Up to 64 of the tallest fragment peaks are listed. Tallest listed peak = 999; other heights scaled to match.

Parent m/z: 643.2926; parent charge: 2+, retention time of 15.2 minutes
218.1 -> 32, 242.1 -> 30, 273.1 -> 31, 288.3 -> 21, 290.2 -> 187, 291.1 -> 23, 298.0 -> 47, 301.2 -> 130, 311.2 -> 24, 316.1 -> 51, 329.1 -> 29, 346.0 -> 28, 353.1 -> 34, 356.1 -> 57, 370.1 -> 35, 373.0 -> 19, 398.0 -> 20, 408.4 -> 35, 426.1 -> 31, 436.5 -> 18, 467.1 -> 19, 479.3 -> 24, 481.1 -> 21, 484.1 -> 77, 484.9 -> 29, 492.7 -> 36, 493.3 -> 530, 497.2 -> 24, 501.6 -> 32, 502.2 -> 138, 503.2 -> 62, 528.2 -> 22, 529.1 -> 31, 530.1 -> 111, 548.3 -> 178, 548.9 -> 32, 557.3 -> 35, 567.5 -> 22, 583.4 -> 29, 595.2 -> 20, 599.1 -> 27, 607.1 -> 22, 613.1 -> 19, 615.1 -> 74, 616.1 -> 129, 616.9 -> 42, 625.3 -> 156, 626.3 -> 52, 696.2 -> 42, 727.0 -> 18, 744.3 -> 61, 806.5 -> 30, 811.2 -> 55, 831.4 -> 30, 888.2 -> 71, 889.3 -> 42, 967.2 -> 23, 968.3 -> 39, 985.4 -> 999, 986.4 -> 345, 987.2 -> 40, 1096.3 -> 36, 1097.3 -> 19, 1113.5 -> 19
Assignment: TAQPGSQNPDDR
Confidence in the match: secure, 99%
Modified residues: none
Formula: C50H80N18O22
Calculated monoisotopic mass: 1284.5695 Da
Mass error: +0.9 ppm
Matched intensity: 62%
Backbone bonds with an ion: 7 of 11
Protein match: Isochorismatase (dhbB, P45743)
Measured neutral mass: 1284.571 Da
Peak labels:
- y9, 985.4
- y9++, 493.3
- y9 iso1, 986.4
- y2, 290.2
- y10-H2O++, 548.3
- y4, 502.2
- b3, 301.2
- y5, 616.1
- y8, 888.2
- y4 iso1, 503.2
- y6, 744.3
- y8 iso1, 889.3
- a4, 370.1
- y7, 831.4
- y5-NH3, 599.1

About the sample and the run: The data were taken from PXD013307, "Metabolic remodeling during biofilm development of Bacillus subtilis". Organism(s): Bacillus subtilis subsp. subtilis NCIB 3610 = ATCC 6051 = DSM 10. Sample details: strain: NCIB 3610; material: pellicle biofilm cells; time: 28 h. Protein cleavage by trypsin. Fragment ions were generated by HCD. Fragment tolerance: 0.5 m/z.